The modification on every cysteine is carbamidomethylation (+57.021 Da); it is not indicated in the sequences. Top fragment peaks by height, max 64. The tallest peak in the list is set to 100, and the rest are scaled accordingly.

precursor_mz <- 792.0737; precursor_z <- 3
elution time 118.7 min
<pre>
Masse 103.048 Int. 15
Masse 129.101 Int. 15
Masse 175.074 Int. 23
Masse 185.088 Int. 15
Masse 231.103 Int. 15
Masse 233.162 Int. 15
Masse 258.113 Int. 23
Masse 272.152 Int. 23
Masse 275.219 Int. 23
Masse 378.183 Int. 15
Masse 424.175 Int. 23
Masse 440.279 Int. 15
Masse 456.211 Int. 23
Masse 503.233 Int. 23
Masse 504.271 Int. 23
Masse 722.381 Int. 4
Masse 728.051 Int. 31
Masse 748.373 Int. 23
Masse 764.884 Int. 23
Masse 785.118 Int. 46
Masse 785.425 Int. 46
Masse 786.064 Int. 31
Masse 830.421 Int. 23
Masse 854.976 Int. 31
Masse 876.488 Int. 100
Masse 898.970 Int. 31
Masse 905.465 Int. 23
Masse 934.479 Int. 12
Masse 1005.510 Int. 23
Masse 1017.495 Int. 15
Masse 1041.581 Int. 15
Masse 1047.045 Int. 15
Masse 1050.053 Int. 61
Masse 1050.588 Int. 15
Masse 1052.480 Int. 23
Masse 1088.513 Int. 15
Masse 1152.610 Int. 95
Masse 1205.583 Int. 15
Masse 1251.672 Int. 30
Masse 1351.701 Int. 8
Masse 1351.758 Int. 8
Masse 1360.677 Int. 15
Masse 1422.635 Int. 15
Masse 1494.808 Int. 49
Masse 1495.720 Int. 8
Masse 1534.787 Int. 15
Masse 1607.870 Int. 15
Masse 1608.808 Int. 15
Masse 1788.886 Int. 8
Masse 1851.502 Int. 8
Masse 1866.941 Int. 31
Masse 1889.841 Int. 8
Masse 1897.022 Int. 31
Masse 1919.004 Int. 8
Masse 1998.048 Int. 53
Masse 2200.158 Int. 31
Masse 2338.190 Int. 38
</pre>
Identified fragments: 129.101 (y1-H2O+); 175.074 (b2+); 258.113 (b3-H2O+); 275.219 (y2+); 786.064 (precursor-H2O+++); 854.976 (y15++); 876.488 (y7+); 1005.510 (y8+); 1041.581 (y19-NH3++); 1050.053 (y19++); 1152.610 (y9+); 1251.672 (y10+); 1351.701 (b14-H2O+); 1494.808 (y13+); 1607.870 (y14+); 1897.022 (y17+); 1998.048 (y18+); 2200.158 (y20+)
First choice: SSTTTTSTLSGVVFEPFEEVKK - very high, 99%
Modifications: none; Formula: C105H168N24O38; Calculated mass: 2373.1951 Da; Bonds covered: 12 of 21; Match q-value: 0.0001; Source protein: Ferritin-3, chloroplastic (FER3, Q9LYN2); Protein positions: 52-73; Organism: Arabidopsis thaliana; Order taken from the database: T6-S7, S10-V12, P16-V20

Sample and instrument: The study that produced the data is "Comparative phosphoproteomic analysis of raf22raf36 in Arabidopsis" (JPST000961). Species of origin: Arabidopsis thaliana. Protease for the digest: trypsin. Analysis was carried out on TripleTOF 5600.